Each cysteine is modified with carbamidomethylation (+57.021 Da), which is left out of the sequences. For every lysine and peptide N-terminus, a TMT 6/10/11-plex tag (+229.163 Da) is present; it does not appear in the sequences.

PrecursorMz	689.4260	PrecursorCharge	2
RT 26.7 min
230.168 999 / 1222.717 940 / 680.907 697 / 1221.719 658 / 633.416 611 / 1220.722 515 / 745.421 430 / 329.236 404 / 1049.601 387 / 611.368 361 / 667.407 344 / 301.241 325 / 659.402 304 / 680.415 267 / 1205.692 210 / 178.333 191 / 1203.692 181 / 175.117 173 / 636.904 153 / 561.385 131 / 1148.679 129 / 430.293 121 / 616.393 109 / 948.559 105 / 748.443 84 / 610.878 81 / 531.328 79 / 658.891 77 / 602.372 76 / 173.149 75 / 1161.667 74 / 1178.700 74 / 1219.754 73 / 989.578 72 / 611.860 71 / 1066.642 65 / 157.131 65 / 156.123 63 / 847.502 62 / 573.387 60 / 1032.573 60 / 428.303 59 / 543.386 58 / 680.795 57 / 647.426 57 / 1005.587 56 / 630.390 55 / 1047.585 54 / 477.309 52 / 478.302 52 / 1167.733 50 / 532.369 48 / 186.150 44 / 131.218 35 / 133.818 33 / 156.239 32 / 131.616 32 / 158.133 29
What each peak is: 175.117 (y1); 230.168 (cleaved tag); 301.241 (a1); 329.236 (b1); 531.328 (b3); 532.369 (y2); 602.372 (b7²⁺); 616.393 (y3-NH3); 630.390 (b4); 633.416 (y3); 680.415 (prec-H2O²⁺); 680.907 (prec-NH3²⁺); 745.421 (b5); 748.443 (y4); 847.502 (y5); 948.559 (y6); 1032.573 (y7-NH3); 1049.601 (y7)
Peptide call: VTTVDTKR - very strong
PTMs: only the fixed ones
Chemical formula: C54[13C]8H110N14[15N]2O18
Mass error: -1.4 ppm
Backbone bonds with an ion: 7 of 7
Taxon: Homo sapiens
Observed mass: 1376.837 Da
Specificity: one end was not made by the enzyme

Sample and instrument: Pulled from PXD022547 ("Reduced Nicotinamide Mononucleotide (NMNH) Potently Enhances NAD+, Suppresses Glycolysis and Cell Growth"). The origin of the sample is Homo sapiens. Experimental condition: material: cultured cells. The digesting enzyme was trypsin. Instrument and fragmentation method: Orbitrap Fusion Lumos, HCD.